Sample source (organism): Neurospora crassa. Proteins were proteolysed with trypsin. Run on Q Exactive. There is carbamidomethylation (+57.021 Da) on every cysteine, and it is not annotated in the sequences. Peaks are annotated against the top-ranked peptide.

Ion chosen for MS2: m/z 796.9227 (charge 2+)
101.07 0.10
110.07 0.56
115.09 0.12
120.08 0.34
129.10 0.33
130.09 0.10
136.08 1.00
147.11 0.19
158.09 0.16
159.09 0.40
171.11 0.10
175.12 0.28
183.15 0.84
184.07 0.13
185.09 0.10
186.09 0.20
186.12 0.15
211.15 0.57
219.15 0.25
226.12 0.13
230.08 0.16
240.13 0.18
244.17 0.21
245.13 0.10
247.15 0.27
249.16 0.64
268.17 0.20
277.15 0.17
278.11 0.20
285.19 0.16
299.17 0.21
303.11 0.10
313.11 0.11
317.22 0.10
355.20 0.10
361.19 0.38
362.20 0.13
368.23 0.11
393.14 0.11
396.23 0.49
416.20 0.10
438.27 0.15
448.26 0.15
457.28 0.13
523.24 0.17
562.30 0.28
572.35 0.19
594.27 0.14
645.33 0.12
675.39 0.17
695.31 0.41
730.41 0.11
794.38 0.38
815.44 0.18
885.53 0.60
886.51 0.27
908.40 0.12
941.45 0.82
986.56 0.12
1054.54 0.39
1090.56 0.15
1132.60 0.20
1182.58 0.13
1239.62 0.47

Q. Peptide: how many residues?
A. The peptide is 14 residues long.

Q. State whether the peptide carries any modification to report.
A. None to report.

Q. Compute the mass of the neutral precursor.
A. Taking the proton mass 1.00728 off the m/z and then multiplying by 2 gives 1591.831 Da.

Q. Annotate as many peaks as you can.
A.
- y1, 147.11
- y3, 317.22
- y4, 448.26
- y5, 562.30
- y6, 675.39
- y8, 885.53
- b2, 277.15
- y1-H2O, 129.10
- y1-NH3, 130.09
- a2, 249.16
- internal NMG, 303.11
- internal YND, 393.14
- internal INMG, 416.20
- internal PLIN, 438.27
- imm(Y), 136.08

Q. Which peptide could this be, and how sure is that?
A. IYNDTTPLINMGIK
Match probability: 99%

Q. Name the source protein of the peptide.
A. Methyltransferase (NCU05301, Q7S8Z9), residues 819 to 832.